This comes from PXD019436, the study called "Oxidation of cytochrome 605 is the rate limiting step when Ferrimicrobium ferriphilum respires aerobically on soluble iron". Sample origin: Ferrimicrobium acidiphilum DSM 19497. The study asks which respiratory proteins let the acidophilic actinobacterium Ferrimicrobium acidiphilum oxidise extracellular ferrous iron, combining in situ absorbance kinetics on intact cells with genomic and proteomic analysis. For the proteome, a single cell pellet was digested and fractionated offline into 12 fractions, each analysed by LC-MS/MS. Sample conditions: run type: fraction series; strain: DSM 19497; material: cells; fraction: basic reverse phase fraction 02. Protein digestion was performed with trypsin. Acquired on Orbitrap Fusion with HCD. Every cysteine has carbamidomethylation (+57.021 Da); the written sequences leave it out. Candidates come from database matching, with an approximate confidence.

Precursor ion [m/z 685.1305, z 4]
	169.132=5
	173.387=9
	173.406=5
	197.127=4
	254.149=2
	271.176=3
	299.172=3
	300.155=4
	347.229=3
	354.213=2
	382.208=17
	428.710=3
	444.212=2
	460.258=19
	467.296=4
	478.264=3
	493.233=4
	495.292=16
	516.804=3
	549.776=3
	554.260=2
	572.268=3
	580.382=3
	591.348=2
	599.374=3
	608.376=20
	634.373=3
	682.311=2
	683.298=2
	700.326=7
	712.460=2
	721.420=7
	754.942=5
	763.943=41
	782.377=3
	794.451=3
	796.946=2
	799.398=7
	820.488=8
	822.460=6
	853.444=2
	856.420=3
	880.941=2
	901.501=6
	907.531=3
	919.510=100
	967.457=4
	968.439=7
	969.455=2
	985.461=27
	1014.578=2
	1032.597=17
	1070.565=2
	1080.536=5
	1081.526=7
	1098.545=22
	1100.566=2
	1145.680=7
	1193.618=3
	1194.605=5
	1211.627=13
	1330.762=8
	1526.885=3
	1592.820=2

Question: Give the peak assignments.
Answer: 347.229 y3 +SLK; 634.373 y6 +TSV; 721.420 y7 +S; 822.460 y8 +T; 919.510 y9 +P; 460.258 y9 2+; 1032.597 y10 +L; 516.804 y10 2+; 1145.680 y11 +I; 1330.762 y13 +GQ; 1526.885 y15 +PV; 763.943 y15 2+; 820.488 y16 2+ +L; 444.212 b4; 572.268 b6 +GA; 700.326 b7 +Q; 799.398 b8 +V; 856.420 b9 +G; 985.461 b10 +E; 1098.545 b11 +L; 1211.627 b12 +L; 1592.820 b16; 901.501 y9-H2O; 1014.578 y10-H2O; 754.942 y15-H2O 2+; 554.260 b6-H2O; 682.311 b7-H2O; 683.298 b7-NH3; 782.377 b8-NH3; 967.457 b10-H2O; 968.439 b10-NH3; 1080.536 b11-H2O; 1081.526 b11-NH3; 1193.618 b12-H2O; 1194.605 b12-NH3; 169.132 internal PV-CO; 197.127 internal PV; 254.149 internal PVG; 299.172 internal AQV; 300.155 internal GEL; 382.208 internal PVGQ; 495.292 internal PVGQI; 608.376 internal PVGQIL

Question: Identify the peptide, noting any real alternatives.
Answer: INSEGAQVGELLPVGQILPTSTSVSLK [confident, 99%]

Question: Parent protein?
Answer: Leucine-specific-binding protein (livK, A0A0D8FQH3), residues 378 to 404.

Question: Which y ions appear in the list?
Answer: y3, y6, y7, y8, y9, y10, y11, y13, y15 and y16.

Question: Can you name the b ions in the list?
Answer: b4, b6, b7, b8, b9, b10, b11, b12 and b16.